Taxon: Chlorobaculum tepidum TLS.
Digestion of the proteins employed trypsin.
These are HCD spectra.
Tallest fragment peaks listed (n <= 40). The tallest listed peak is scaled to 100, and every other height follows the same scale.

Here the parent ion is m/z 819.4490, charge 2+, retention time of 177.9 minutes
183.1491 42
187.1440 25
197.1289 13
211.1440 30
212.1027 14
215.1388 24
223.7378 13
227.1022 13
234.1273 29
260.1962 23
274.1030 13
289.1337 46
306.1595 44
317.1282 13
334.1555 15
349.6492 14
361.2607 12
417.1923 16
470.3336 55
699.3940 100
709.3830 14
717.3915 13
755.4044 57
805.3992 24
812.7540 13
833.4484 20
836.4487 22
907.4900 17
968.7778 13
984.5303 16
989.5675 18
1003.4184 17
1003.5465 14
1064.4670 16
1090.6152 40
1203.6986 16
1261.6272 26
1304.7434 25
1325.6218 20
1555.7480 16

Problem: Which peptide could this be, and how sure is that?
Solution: WFTLTYELNPLLK
Posterior probability: 99%

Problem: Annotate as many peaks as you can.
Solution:
* 260.1962 = y2
* 470.3336 = y4
* 989.5675 = y8
* 1090.6152 = y9
* 1203.6986 = y10
* 1304.7434 = y11
* 334.1555 = b2
* 417.1923 = b3-H2O
* 306.1595 = a2

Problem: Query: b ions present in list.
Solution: b2.